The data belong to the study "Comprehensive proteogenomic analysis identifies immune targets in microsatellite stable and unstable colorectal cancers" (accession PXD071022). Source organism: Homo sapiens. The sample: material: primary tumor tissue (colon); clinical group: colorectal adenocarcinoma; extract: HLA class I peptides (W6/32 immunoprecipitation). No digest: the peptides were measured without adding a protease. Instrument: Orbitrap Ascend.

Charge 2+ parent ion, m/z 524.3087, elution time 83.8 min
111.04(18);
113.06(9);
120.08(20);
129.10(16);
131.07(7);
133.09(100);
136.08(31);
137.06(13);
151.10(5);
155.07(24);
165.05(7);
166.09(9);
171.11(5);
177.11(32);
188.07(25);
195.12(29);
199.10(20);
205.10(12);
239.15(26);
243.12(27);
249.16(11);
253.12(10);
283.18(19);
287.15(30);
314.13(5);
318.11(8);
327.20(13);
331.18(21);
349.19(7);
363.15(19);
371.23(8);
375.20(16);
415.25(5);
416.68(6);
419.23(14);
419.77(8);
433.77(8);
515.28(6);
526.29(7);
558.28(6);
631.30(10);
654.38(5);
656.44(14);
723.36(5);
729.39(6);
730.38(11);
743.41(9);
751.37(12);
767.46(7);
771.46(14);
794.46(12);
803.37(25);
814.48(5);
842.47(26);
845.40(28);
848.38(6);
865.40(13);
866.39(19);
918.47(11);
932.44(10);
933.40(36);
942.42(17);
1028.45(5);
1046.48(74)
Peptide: PTDVLKIVY 90%
Mods: none; Elemental formula: C50H82N10O14; Precursor error: +1.6 ppm; Bonds covered: 4 of 8; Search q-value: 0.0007; Neutral mass: 1046.603 Da
Ions assigned:
| m/z | ion |
|---|---|
| 136.08 | Imm-Y |
| 171.11 | a2 |
| 314.13 | b3 |
| 433.77 | b8++ |
| 526.29 | b5 |
| 654.38 | b6 |